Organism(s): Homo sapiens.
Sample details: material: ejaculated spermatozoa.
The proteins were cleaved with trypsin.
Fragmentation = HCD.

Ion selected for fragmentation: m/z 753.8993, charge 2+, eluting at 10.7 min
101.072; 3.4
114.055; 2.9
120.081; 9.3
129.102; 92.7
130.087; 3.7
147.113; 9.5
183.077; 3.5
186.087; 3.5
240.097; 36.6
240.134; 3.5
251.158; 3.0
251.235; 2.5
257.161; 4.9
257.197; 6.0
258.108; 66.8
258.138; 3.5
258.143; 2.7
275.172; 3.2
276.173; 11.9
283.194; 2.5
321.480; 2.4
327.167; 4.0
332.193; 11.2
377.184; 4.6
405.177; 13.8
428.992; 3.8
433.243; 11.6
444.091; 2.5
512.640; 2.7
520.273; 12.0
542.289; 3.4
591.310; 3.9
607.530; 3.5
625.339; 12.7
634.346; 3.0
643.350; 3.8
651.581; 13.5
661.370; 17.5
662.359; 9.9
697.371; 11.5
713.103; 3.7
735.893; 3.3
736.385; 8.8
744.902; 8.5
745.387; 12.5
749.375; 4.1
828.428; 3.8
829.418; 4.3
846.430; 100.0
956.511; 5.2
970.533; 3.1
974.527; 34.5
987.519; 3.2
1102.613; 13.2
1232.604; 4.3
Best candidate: (+42.01)-ASGFKKPSAASTGQK, probability 99%
Modifications: acetylation on the N-terminus
Elemental formula: C65H107N19O22
Calculated monoisotopic mass: 1505.7838 Da
Precursor mass error: +0.2 ppm
Explained intensity: 89%
Backbone bonds with an ion: 13 of 14
Taxon: Homo sapiens
Order not shown by the fragments: S2-G3
Ion assignments:
101.072; 3.4 = immonium Q
114.055; 2.9 = b1
120.081; 9.3 = immonium F
129.102; 92.7 = y1-H2O
130.087; 3.7 = y1-NH3
147.113; 9.5 = y1
183.077; 3.5 = b2-H2O
186.087; 3.5 = internal GQ
240.097; 36.6 = b3-H2O
240.134; 3.5 = ?
251.158; 3.0 = ?
251.235; 2.5 = ?
257.161; 4.9 = y2-H2O
257.197; 6.0 = internal KK
258.108; 66.8 = b3
258.138; 3.5 = ?
258.143; 2.7 = y2-NH3
275.172; 3.2 = y2
276.173; 11.9 = internal FK
283.194; 2.5 = ?
321.480; 2.4 = ?
327.167; 4.0 = internal PSAA
332.193; 11.2 = y3
377.184; 4.6 = a4
405.177; 13.8 = b4
428.992; 3.8 = ?
433.243; 11.6 = y4
444.091; 2.5 = ?
512.640; 2.7 = ?
520.273; 12.0 = y5
542.289; 3.4 = ?
591.310; 3.9 = y6
607.530; 3.5 = ?
625.339; 12.7 = y12 2+
634.346; 3.0 = ?
643.350; 3.8 = b6-H2O
651.581; 13.5 = ?
661.370; 17.5 = b6
662.359; 9.9 = y7
697.371; 11.5 = y14 2+
713.103; 3.7 = ?
735.893; 3.3 = ?
736.385; 8.8 = ?
744.902; 8.5 = precursor-H2O 2+
745.387; 12.5 = precursor-NH3 2+
749.375; 4.1 = y8
828.428; 3.8 = b8-NH3
829.418; 4.3 = y9-NH3
846.430; 100.0 = y9
956.511; 5.2 = y10-H2O
970.533; 3.1 = ?
974.527; 34.5 = y10
987.519; 3.2 = b10
1102.613; 13.2 = y11
1232.604; 4.3 = b13